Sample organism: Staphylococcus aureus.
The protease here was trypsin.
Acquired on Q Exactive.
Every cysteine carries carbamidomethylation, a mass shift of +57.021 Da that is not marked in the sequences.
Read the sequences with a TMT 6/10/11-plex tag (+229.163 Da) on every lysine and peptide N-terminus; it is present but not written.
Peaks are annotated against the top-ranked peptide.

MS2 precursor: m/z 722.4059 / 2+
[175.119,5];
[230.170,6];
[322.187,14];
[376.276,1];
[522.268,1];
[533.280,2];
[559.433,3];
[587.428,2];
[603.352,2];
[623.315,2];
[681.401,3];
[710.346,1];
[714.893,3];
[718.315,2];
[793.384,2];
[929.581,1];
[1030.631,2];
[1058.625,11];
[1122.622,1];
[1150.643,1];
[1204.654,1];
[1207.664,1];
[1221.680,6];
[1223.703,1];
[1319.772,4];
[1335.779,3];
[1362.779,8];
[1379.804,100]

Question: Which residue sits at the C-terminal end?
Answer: R (arginine).

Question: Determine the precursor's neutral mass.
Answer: Subtract 1.00728 from the m/z and multiply the result by 2: 1442.797 Da.

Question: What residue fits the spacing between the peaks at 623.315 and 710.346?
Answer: Gap 87.031: serine (S), residue mass 87.032.

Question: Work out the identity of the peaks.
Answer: y1 (175.12), whole tag (230.17), y2 (322.19), y4 (522.27), a1 (559.43), b1 (587.43), y5 (623.32), y6 (710.35), y7-CH4SO (793.38), b5-CH4SO (929.58), b6-CH4SO (1058.63), b6 (1122.62)

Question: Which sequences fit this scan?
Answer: KM[+15.9949]STAEFR
Probability: 99%
Alternative assignments: none found

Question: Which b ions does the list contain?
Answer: b1 and b6.